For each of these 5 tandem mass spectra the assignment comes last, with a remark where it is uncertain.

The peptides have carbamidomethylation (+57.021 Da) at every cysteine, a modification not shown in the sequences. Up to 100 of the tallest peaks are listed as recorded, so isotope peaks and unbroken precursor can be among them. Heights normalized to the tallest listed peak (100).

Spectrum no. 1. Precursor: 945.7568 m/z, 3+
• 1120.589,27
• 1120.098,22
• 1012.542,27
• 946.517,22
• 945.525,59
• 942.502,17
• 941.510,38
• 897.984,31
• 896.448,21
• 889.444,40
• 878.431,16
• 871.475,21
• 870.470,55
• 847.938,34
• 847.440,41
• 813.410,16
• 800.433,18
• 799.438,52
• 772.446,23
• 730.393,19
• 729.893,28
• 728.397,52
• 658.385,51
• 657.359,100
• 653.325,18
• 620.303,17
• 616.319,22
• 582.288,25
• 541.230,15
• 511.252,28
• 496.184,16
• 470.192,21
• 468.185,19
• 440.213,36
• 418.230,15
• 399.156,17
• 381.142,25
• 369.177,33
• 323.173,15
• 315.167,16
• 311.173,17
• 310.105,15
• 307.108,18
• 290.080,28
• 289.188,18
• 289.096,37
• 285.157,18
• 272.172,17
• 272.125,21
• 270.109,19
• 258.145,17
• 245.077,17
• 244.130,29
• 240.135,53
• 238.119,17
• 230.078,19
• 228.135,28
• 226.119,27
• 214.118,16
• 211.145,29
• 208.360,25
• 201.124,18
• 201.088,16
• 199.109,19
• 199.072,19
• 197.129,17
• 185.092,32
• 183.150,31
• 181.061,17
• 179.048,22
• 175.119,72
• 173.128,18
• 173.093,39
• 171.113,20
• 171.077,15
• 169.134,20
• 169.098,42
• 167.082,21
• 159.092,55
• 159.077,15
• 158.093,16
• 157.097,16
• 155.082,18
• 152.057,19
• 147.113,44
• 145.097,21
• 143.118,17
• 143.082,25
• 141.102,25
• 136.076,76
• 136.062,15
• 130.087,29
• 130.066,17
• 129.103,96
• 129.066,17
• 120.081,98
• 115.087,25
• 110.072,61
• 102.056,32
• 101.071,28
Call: WT[Phospho]EGYKDFSAAAESEAAAAAAPAAEAAK [0.75]; WTEGYKDFS[Phospho]AAAESEAAAAAAPAAEAAK [0.05]; WTEGY[Phospho]KDFSAAAESEAAAAAAPAAEAAK [0.05]
These differ only in where the modification sits.
Marked peaks for the first candidate: 147.113: y1 | 289.188: y3 | 145.097: y3^2+ | 418.230: y4 | 657.359: y7 | 728.397: y8 | 799.438: y9 | 870.470: y10 | 941.510: y11 | 1012.542: y12 | 129.103: y1-18 | 130.087: y1-17 | 201.124: y2-17 | 214.118: AAA internal | 240.135: AAP internal | 272.125: AAE internal | 285.157: AAAA internal | 311.173: AAAP internal | 369.177: PAAE internal | 440.213: PAAEA internal | 511.252: PAAEAA internal | 102.056: imm E | 120.081: imm F | 136.076: imm Y | 159.092: imm W | 871.475: y10 13C

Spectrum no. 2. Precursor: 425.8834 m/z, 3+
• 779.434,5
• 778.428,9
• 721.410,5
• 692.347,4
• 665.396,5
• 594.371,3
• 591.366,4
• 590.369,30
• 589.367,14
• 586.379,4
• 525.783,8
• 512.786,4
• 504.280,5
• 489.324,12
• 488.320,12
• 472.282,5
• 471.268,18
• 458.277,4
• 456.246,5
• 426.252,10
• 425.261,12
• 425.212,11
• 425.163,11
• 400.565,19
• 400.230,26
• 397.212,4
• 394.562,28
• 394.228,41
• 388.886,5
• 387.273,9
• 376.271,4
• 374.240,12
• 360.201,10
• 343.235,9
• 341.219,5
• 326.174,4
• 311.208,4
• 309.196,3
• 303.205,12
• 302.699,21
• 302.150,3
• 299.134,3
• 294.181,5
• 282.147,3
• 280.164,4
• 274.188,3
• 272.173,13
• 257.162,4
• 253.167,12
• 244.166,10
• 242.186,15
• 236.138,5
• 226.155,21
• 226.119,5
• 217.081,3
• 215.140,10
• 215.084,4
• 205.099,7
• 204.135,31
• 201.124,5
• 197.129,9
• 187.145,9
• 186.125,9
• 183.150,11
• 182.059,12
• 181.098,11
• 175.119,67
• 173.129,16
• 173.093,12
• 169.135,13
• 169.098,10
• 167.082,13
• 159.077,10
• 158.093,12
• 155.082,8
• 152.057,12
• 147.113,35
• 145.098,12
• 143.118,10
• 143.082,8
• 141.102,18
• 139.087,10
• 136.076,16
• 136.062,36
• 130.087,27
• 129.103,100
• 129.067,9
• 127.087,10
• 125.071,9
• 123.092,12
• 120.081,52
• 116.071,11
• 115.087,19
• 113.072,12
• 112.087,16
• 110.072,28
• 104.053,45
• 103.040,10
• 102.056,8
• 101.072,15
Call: KISFTGS[Phospho]TAVGK [0.45]; KISFT[Phospho]GSTAVGK [0.40]; KIS[Phospho]FTGSTAVGK [0.10]; KISFTGST[Phospho]AVGK [0.05]
These differ only in where the modification sits.
Marked peaks for the first candidate: 147.113: y1 | 204.135: y2 | 303.205: y3 | 374.240: y4 | 242.186: b2 | 129.103: y1-18 | 130.087: y1-17 | 186.125: y2-18 | 311.208: b3-18 | 458.277: b4-18 | 280.164: b5-18^2+ | 120.081: imm F

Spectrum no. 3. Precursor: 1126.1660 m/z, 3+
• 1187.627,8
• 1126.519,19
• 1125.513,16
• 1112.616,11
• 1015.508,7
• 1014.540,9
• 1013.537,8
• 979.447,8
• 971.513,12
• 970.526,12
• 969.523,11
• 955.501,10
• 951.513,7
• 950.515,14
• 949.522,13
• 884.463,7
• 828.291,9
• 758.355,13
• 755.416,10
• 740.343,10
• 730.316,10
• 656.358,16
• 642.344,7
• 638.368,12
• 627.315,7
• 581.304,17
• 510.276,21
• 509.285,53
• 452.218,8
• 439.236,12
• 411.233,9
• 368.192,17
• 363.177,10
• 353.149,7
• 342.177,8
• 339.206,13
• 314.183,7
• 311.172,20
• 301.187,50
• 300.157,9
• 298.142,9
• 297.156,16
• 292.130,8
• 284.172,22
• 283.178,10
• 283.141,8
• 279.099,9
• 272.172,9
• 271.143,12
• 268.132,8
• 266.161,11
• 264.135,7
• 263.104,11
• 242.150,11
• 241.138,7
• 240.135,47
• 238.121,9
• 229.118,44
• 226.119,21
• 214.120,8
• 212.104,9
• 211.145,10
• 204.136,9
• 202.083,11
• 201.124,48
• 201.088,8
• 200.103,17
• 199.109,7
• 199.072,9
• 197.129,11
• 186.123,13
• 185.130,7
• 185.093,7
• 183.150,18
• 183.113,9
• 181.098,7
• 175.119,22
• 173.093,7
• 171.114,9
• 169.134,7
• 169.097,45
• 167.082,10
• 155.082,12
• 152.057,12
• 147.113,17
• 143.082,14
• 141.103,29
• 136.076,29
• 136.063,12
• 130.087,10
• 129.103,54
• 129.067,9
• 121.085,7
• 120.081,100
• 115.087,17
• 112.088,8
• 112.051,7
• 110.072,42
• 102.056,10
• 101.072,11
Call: LGLGGGGDMPGS[Phospho]EVYDFVEAADGFAEVFPQHK [0.70]; LGLGGGGDMPGSEVY[Phospho]DFVEAADGFAEVFPQHK [0.20]
These differ only in where the modification sits.
Marked peaks for the first candidate: 147.113: y1 | 284.172: y2 | 509.285: y4 | 656.358: y5 | 755.416: y6 | 884.463: y7 | 955.501: y8 | 171.114: b2 | 627.315: b8 | 758.355: b9 | 129.103: y1-18 | 130.087: y1-17 | 266.161: y2-18 | 740.343: b9-18 | 300.157: VEA internal | 363.177: PQH internal | 101.072: imm Q | 102.056: imm E | 110.072: imm H | 120.081: imm F | 136.076: imm Y | 121.085: imm F 13C

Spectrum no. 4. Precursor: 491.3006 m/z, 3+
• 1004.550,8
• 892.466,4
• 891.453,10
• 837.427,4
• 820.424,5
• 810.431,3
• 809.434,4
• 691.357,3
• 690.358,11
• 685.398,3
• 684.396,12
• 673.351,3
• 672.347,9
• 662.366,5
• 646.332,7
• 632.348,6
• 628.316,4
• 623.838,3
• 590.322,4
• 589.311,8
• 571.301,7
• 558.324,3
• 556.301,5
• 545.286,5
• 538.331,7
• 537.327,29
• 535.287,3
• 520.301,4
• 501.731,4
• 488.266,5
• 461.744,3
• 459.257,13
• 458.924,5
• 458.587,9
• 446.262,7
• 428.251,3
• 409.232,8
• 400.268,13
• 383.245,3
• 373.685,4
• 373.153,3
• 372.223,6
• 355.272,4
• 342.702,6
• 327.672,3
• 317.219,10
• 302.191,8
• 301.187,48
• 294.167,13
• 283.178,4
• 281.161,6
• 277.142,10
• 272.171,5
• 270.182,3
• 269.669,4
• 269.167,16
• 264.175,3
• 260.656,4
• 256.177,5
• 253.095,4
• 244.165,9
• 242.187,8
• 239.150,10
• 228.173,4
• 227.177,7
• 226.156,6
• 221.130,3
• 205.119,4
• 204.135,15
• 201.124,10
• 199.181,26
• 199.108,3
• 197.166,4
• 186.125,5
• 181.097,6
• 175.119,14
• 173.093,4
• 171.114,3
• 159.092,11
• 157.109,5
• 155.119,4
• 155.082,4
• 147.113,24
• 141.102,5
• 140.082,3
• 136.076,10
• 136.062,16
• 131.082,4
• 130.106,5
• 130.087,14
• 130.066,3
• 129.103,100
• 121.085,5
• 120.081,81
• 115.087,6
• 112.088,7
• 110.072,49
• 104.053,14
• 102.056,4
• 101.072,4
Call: ILIKIASTWEGIK [0.90]
Monoisotopic mass: 1470.8810 Da | Cleavages seen: 8 of 12 | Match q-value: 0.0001 | Residues the ladder does not order: I3-K4, S7-T8, G11-I12
Marked peaks: 147.113: y1 | 317.219: y3 | 446.262: y4 | 632.348: y5 | 820.424: y7 | 891.453: y8 | 1004.550: y9 | 227.177: b2 | 129.103: y1-18 | 130.087: y1-17 | 242.187: y2-18 | 428.251: y4-18 | 199.181: a2 | 102.056: imm E | 159.092: imm W | 130.106: y1-18 13C

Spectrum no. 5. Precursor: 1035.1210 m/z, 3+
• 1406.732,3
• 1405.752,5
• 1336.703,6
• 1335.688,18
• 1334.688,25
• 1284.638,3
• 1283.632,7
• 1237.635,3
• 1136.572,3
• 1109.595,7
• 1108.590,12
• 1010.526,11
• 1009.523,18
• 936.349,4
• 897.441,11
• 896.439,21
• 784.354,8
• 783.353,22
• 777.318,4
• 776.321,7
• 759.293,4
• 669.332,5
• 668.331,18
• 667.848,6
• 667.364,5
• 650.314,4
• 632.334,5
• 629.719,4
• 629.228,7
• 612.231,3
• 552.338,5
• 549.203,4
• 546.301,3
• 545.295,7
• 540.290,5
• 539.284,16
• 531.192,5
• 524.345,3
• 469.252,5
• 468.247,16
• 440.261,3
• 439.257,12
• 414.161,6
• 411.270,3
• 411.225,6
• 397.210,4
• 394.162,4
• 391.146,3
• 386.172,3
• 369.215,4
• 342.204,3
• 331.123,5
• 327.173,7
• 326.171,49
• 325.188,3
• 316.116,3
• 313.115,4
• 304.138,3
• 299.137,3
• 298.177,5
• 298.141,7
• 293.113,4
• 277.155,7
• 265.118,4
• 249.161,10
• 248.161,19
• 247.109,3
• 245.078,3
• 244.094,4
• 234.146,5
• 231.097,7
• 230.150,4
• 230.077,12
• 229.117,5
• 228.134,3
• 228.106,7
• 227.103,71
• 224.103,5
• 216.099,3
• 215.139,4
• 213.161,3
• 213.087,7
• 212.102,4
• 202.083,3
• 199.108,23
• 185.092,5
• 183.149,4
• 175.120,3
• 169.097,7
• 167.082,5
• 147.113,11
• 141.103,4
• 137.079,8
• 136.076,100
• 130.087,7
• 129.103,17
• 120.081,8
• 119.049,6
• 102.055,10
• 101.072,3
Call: NDTTNT[Phospho]FCGTTEYLAPEVLLDEAGYTK [0.85]
Monoisotopic mass: 3102.3417 Da | Cleavages seen: 14 of 26 | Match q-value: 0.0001 | Residues the ladder does not order: N1-D2, T4-A15
Marked peaks: 147.113: y1 | 248.161: y2 | 411.225: y3 | 468.247: y4 | 539.284: y5 | 668.331: y6 | 783.353: y7 | 896.439: y8 | 1009.523: y9 | 1108.590: y10 | 1237.635: y11 | 1334.688: y12 | 667.848: y12^2+ | 230.077: b2 | 331.123: b3 | 129.103: y1-18 | 130.087: y1-17 | 230.150: y2-18 | 650.314: y6-18 | 313.115: b3-18 | 414.161: b4-18 | 776.321: b7-98 | 936.349: b8-98 | 202.083: a2 | 141.103: AP-28 internal | 169.097: AP internal | 199.108: PE-28 internal | 213.087: TE-18 internal | 213.161: VL internal | 216.099: TN internal | 227.103: PE internal | 229.117: EV internal | 231.097: TE internal | 245.078: DE internal | 247.109: YT-18 internal | 249.161: YL-28 internal | 265.118: YT internal | 277.155: YL internal | 293.113: EY internal | 298.141: APE internal | 316.116: DEA internal | 326.171: PEV internal | 342.204: EVL internal | 394.162: TEY internal | 397.210: APEV internal | 439.257: PEVL internal | 552.338: PEVLL internal | 667.364: PEVLLD internal | 102.055: imm E | 120.081: imm F | 136.076: imm Y | 137.079: imm Y 13C | 228.106: PE internal 13C | 327.173: PEV internal 13C | 440.261: PEVL internal 13C | 469.252: y4 13C | 540.290: y5 13C | 669.332: y6 13C | 777.318: b7-98 13C | 784.354: y7 13C | 897.441: y8 13C | 1010.526: y9 13C | 1109.595: y10 13C | 1335.688: y12 13C | 1336.703: y12 13C2

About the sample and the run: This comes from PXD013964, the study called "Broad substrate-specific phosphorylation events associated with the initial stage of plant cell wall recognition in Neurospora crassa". Biological source: Neurospora crassa. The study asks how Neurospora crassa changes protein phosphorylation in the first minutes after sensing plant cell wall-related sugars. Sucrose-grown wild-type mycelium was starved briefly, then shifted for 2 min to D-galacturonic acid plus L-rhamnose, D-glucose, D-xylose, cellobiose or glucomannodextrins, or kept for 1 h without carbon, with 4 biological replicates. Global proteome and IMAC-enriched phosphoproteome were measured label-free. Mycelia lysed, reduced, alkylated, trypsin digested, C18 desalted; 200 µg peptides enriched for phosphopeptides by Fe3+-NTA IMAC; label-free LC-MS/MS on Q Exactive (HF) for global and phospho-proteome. Enzyme: trypsin.